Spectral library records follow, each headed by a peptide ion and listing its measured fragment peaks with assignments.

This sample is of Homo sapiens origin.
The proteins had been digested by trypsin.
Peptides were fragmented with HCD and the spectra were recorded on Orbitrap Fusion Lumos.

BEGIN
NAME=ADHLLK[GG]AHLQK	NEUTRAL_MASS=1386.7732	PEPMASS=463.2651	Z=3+
1) 985.337 ... 8
2) 767.698 ... 8
3) 601.358 ... 8 (y9^2)
4) 596.358 ... 15 (y5)
5) 550.294 ... 10 (b5)
6) 532.835 ... 9 (y8^2)
7) 525.314 ... 13 (y4)
8) 476.288 ... 11 (y7^2)
9) 457.595 ... 8 (precursor-17^3)
10) 446.120 ... 9
11) 444.257 ... 13
12) 439.585 ... 12 (y10^3)
13) 437.214 ... 18 (b4)
14) 431.087 ... 30
15) 430.090 ... 92
16) 401.246 ... 24 (y9^3)
17) 394.740 ... 8
18) 388.258 ... 11 (y3)
19) 382.572 ... 11
20) 361.027 ... 27
21) 360.029 ... 100
22) 359.030 ... 36
23) 343.016 ... 9
24) 342.019 ... 30
25) 341.018 ... 11
26) 324.130 ... 43 (b3)
27) 306.122 ... 9 (b3-18)
28) 275.171 ... 10 (y2)
29) 258.144 ... 9 (y2-17)
30) 251.150 ... 18
31) 240.133 ... 8
32) 223.155 ... 9
33) 199.179 ... 11
34) 187.069 ... 7 (b2)
35) 178.229 ... 30
36) 178.209 ... 46
37) 173.124 ... 6
38) 168.305 ... 6
39) 165.691 ... 6
40) 159.371 ... 6
41) 149.044 ... 6
42) 147.113 ... 18 (y1)
43) 141.103 ... 6
44) 141.065 ... 8
45) 136.177 ... 5
46) 130.086 ... 18 (y1-17)
47) 129.102 ... 34 (y1-18)
END
Confidence: 99%